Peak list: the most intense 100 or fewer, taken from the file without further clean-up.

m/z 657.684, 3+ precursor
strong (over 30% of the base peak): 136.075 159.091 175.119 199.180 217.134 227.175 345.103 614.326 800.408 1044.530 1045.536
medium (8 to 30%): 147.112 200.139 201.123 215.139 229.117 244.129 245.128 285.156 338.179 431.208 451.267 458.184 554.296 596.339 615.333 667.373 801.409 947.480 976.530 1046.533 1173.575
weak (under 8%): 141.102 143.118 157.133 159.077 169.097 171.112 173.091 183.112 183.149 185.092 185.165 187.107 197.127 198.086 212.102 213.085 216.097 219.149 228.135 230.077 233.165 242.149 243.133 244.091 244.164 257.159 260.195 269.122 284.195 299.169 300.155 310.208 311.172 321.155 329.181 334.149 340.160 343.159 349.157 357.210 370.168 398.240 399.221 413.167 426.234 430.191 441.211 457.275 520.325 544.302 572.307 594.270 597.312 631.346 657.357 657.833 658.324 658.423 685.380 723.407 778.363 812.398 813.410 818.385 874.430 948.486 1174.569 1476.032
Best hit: ILTAAGSAIEPFWYLYR
Chance of being right: 0.99
Alternatives: none close
Modified residues: none
Formula: C96H139N21O24
Bonds covered: 10 of 16
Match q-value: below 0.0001
Species: Phaeodactylum tricornutum
Measured neutral mass: 1970.030 Da
Fragment ions: 136.075 -> Y immonium | 159.077 -> int SA | 159.091 -> W immonium | 173.091 -> int TA | 175.119 -> y1 | 197.127 -> int LT-H2O | 198.086 -> int AGS-H2O | 199.180 -> a2 | 215.139 -> int LT | 216.097 -> int AGS | 217.134 -> int PF-CO | 227.175 -> b2 | 243.133 -> int IE | 244.129 -> int TAA | 245.128 -> int PF | 310.208 -> b3-H2O | 321.155 -> y2-NH3 | 329.181 -> int GSAI | 338.179 -> y2 | 357.210 -> int LTAA | 431.208 -> int PFW | 451.267 -> y3 | 594.270 -> int PFWY | 596.339 -> b7-H2O | 597.312 -> y4-NH3 | 614.326 -> y4 | 615.333 -> y4 M+1 | 667.373 -> b8-H2O | 685.380 -> b8 | 800.408 -> y5 | 801.409 -> y5 M+1 | 813.410 -> y14-H2O 2+ | 947.480 -> y6 | 948.486 -> y6 M+1 | 1044.530 -> y7 | 1045.536 -> y7 M+1 | 1046.533 -> y7 M+2 | 1173.575 -> y8 | 1174.569 -> y8 M+1

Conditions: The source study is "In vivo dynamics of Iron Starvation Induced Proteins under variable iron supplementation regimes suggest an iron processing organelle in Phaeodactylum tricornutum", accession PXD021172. The sample comes from Phaeodactylum tricornutum. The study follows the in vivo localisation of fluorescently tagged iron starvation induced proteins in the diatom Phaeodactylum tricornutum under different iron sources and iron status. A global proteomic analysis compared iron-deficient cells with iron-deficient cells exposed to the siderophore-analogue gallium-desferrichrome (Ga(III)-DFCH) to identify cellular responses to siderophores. Experimental condition: material: cells. Proteins were digested with trypsin. What were the spectra measured on? Q Exactive Plus.